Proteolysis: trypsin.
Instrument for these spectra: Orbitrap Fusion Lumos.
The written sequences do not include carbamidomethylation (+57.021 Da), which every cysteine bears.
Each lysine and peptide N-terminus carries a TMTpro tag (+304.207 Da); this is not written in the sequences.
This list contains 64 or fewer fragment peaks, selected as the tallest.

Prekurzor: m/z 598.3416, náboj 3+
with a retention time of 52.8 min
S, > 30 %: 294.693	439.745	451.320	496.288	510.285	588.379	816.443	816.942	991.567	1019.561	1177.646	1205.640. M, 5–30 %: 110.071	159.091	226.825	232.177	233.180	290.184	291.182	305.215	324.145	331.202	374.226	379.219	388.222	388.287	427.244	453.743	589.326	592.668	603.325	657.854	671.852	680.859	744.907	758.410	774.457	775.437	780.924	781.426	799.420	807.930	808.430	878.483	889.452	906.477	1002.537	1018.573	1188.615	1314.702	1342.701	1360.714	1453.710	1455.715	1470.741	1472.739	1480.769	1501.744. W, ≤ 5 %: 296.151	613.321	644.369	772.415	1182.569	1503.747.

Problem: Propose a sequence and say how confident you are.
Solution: {"RAENMLWHK": "near certain"}

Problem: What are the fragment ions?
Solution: immonium H at 110.071, immonium W at 159.091, y2++ at 294.693, int WH-CO at 296.151, tag ion at 305.215, int WH at 324.145, b3++ at 331.202, b4-H2O++ at 379.219, b4++ at 388.222, y1 at 451.320, b5++ at 453.743, b6++ at 510.285, y2 at 588.379, parent-NH3+++ at 592.668, b7++ at 603.325, b3-NH3 at 644.369, y8-H2O++ at 657.854, b8++ at 671.852, b4-NH3 at 758.410, y3 at 774.457, b4 at 775.437, a5 at 878.483, b5-NH3 at 889.452, b5 at 906.477, a6 at 991.567, b6-NH3 at 1002.537, y5 at 1018.573, b6 at 1019.561, a7 at 1177.646, b7-NH3 at 1188.615, b7 at 1205.640, y8-H2O at 1314.702, b8 at 1342.701